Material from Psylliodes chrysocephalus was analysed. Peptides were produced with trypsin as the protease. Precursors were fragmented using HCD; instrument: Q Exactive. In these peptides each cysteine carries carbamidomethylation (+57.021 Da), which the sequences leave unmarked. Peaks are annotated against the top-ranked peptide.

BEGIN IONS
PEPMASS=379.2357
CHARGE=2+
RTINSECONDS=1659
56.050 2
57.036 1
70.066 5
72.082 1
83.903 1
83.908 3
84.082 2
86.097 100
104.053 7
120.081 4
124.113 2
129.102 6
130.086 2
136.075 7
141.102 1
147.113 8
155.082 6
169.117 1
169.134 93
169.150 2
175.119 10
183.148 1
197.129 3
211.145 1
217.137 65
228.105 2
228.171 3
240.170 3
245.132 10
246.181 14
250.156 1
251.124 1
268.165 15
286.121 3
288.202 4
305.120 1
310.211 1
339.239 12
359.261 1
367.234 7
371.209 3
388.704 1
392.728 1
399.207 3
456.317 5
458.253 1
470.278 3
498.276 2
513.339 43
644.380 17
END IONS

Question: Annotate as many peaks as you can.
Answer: 70.066 is Imm-P, 72.082 is Imm-V, 84.082 is Imm-K-NH3, 86.097 is Imm-L/I, 104.053 is Imm-M, 129.102 is y1-H2O, 130.086 is y1-NH3, 147.113 is y1, 155.082 is int GP, 183.148 is int PL-CO, 211.145 is int PL, 217.137 is a2, 228.171 is y2-H2O, 245.132 is b2, 246.181 is y2, 268.165 is int GPL, 286.121 is int MGP, 310.211 is int PLV, 359.261 is y3, 367.234 is int GPLV, 371.209 is a4, 399.207 is b4, 456.317 is y4, 513.339 is y5, 644.380 is y6

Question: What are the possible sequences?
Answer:
  LMGPLVK (99%)

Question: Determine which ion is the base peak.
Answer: m/z 86.097, ion Imm-L/I, the immonium ion of leucine or isoleucine.

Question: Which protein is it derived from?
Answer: Uncharacterized protein (PSYICH_LOCUS3200, A0A9P0CL25), residues 145 to 151.

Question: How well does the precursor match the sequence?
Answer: theoretical_mz=379.2357; error=+0.1 ppm.